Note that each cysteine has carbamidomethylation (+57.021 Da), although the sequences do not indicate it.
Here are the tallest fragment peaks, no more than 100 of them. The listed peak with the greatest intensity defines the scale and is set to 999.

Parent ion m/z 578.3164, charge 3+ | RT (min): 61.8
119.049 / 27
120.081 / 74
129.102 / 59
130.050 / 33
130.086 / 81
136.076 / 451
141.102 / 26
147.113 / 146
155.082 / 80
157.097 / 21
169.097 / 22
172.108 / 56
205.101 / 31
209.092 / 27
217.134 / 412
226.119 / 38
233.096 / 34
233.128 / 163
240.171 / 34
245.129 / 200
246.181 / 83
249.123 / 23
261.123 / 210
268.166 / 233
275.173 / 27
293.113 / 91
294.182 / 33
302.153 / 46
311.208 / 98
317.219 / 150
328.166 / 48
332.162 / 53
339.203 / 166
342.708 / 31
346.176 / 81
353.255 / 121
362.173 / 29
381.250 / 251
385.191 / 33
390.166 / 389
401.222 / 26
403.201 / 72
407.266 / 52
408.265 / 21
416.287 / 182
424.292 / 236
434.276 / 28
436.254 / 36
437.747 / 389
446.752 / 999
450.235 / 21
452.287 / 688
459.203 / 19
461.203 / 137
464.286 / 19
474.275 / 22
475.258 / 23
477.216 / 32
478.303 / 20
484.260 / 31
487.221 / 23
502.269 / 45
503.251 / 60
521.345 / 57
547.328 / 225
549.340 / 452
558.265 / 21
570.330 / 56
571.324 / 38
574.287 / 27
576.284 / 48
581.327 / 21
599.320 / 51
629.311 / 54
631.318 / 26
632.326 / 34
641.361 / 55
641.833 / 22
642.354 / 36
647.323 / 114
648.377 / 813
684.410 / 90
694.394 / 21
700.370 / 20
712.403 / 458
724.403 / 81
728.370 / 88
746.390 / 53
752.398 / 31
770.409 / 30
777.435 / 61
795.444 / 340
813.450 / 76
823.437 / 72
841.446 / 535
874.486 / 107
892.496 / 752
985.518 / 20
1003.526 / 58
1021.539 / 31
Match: APGLLPYEPFTMVAVK, 98%
PTMs: none | Formula: C83H129N17O21S | Precursor error: +0.2 ppm | Share of listed intensity explained: 87% | Bonds covered: 14 of 15 | Protein: Muscle, skeletal receptor tyrosine-protein kinase (MUSK, O15146) | Protein positions: 594-609 | Organism: Homo sapiens | Residues the ladder does not order: A1-P2
Annotation:
mz,ion
120.081,immonium F
129.102,y1-H2O
130.086,y1-NH3
136.076,immonium Y
141.102,a2
147.113,y1
155.082,internal PG
169.097,b2
205.101,internal TM-CO
217.134,internal PF-CO
226.119,b3
233.096,internal TM
233.128,internal PY-CO
245.129,internal PF
246.181,y2
249.123,internal FT
261.123,internal PY
268.166,internal PGL
293.113,internal YE
302.153,internal MVA
311.208,a4
317.219,y3
328.166,internal PFT-H2O
332.162,internal TMV
339.203,b4
346.176,internal PFT
381.250,internal PGLL
390.166,internal PYE
401.222,internal MVAV
403.201,internal TMVA
416.287,y4
424.292,a5
434.276,b5-H2O
437.747,y8-H2O(2+)
446.752,y8(2+)
452.287,b5
477.216,internal PFTM
478.303,internal PGLLP
487.221,internal PYEP
502.269,y9-H2O(2+)
503.251,internal LPYE
521.345,a6
547.328,y5
549.340,b6
576.284,internal PFTMV
632.326,y11-H2O(2+)
647.323,internal PFTMVA
648.377,y6
684.410,a7
694.394,b7-H2O
712.403,b7
777.435,y7-H2O
795.444,y7
813.450,a8
823.437,b8-H2O
841.446,b8
874.486,y8-H2O
892.496,y8
1003.526,y9-H2O
1021.539,y9

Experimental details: This one is from Homo sapiens. The protease here was trypsin. Tandem mass spectra were obtained by HCD.